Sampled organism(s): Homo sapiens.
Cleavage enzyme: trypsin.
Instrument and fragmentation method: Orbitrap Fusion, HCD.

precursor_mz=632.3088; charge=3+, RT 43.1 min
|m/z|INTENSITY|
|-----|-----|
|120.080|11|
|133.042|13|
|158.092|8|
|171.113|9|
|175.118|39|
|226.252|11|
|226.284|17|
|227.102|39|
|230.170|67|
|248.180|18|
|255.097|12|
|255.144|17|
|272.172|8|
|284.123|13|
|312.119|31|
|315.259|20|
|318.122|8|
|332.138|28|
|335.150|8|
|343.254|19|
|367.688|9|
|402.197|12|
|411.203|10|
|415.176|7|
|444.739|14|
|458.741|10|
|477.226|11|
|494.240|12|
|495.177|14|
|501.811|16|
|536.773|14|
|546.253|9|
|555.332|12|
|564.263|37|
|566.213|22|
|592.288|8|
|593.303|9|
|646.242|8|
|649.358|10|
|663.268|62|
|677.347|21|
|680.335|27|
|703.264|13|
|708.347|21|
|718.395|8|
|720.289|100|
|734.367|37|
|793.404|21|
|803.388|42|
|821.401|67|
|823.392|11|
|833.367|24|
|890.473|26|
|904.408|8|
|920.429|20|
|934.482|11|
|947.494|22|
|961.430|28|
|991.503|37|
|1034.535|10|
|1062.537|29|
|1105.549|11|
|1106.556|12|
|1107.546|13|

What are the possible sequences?
(tmt)-SC(cam)SLGSLGALGPAC(cam)C(cam)R
Match confidence: 99%

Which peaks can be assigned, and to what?
y1 = 175.12; y2 = 335.15; y3 = 495.18; y4 = 566.21; y5 = 663.27; y5²⁺ = 332.14; y6 = 720.29; y7 = 833.37; y8 = 904.41; y9 = 961.43; b2 = 477.23; b3 = 564.26; b4 = 677.35; b5 = 734.37; b6 = 821.40; b7 = 934.48; b8 = 991.50; b9 = 1062.54; y1-NH3 = 158.09; y2-NH3 = 318.12; y5-NH3 = 646.24; y6-NH3 = 703.26; b3-H2O = 546.25; b6-H2O = 803.39; a6 = 793.40; int(LG) = 171.11; imm(C(cam)) = 133.04; intact tag = 230.17

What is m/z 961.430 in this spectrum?
m/z 961.430 is due to y9, that is, the last 9 residues (GALGPACCR), charge 1+.

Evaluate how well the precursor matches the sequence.
-0.9 ppm, based on a calculated m/z of 632.3093.

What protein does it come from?
RISC-loading complex subunit TARBP2 (TARBP2, Q15633), residues 281 to 296.

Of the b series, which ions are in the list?
b2, b3, b4, b5, b6, b7, b8 and b9.